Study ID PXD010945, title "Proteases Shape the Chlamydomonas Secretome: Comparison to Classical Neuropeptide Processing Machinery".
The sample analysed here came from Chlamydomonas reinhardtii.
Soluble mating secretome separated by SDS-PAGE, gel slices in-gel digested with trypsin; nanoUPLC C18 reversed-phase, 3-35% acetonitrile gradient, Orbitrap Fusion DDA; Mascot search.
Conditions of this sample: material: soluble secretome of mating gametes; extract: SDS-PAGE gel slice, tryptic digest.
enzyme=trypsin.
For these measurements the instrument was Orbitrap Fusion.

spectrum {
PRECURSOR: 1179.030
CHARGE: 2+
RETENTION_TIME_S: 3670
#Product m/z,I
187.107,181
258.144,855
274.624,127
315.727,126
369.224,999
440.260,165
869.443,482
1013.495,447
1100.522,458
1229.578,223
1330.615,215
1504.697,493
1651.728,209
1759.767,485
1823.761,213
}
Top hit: SVALYGDM(+15.99)SSTESGSGPSTSAPPR [confident]
Molecular formula: C96H153N27O40S | Bond coverage: 12 of 23 | Residues the ladder does not order: S1-V2, L4-Y5, G6-D7, G14-S15, G16-S20, P22-R24
Peak labels: 369.224: y3 +PPR; 440.260: y4 +A; 869.443: y9; 1013.495: y11 +GS; 1100.522: y12 +S; 1229.578: y13 +E; 1330.615: y14 +T; 1504.697: y16 +SS; 1651.728: y17 +M(+15.99); 1823.761: y19 +GD; 187.107: b2 +SV; 258.144: b3 +A; 1759.767: y19-64